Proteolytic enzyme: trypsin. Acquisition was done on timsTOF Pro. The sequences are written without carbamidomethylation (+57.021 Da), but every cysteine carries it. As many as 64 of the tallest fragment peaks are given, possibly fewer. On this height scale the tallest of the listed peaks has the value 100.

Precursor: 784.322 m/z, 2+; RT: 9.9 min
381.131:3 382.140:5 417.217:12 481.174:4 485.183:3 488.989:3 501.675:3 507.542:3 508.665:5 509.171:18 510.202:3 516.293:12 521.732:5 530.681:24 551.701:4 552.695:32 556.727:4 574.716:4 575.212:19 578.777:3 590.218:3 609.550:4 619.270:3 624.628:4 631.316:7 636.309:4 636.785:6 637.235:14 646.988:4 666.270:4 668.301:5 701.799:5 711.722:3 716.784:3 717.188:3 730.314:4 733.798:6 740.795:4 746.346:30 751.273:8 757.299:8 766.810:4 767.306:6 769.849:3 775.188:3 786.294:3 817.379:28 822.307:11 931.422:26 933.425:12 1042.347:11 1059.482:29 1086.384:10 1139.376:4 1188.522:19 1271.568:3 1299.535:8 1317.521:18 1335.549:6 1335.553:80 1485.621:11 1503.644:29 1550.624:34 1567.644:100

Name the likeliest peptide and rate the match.
TMM[+15.9949]EQNADDVQNR
Probability: 95%

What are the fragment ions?
1567.644: prec | 1335.553: y_11 | 746.346: y_6 | 1059.482: y_9 | 817.379: y_7 | 931.422: y_8 | 1188.522: y_10 | 509.171: b_4 | 637.235: b_5 | 516.293: y_4 | 417.217: y_3 | 822.307: b_7 | 751.273: b_6 | 631.316: y_5 | 733.798: y_12++ | 521.732: y_9-NH3++ | 701.799: y_12-CH4SO++ | 481.174: a_4

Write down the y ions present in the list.
y3, y4, y5, y6, y7, y8, y9, y10, y11 and y12.